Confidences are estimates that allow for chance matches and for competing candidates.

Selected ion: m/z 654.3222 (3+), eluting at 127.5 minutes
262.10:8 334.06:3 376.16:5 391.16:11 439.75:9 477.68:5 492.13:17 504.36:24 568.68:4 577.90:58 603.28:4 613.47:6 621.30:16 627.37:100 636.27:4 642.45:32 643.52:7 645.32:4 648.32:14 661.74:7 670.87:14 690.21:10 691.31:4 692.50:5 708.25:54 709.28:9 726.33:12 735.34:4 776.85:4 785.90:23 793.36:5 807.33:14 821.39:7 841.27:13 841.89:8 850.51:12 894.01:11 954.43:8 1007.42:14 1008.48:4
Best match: (+229.16)-FSPM(+15.99)LGEFVSETESR
Reliability: likely
Competing matches: (+229.16)-FSP(+15.99)MLGEFVSETESR - long shot
The doubt is over which residue is modified.
Organism: Homo sapiens
Measured neutral mass: 1959.945 Da
Peak identities for the first candidate:
m/z 262.10: y2
m/z 391.16: y3
m/z 492.13: y4
m/z 621.30: y5
m/z 708.25: y6
m/z 807.33: y7
m/z 954.43: y8
m/z 477.68: y8^2+
m/z 821.39: b5
m/z 439.75: b6^2+
m/z 1007.42: b7
m/z 504.36: b7^2+
m/z 577.90: b8^2+
m/z 670.87: b10^2+
m/z 735.34: b11^2+
m/z 785.90: b12^2+
m/z 850.51: b13^2+
m/z 894.01: b14^2+
m/z 603.28: y5-H2O
m/z 568.68: b8-H2O^2+
m/z 661.74: b10-H2O^2+
m/z 726.33: b11-H2O^2+
m/z 776.85: b12-H2O^2+
m/z 841.27: b13-H2O^2+
m/z 627.37: y11^2+ or b9^2+
m/z 690.21: y6-H2O or b4-H2O
m/z 648.32: prec-H2O^3+
m/z 709.28: y6 isotope
m/z 1008.48: b7 isotope

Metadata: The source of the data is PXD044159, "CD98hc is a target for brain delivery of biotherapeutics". Organism: Homo sapiens. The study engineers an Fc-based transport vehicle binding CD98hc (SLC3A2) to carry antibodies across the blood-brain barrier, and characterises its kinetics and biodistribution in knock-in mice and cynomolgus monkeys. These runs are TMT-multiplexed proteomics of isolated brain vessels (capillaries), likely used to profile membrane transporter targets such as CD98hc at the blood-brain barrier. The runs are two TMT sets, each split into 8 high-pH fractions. Protein digestion was performed with trypsin. Instrument and fragmentation method: Orbitrap Fusion, CID. Fragments were measured at unit resolution, so match them within 0.5 m/z.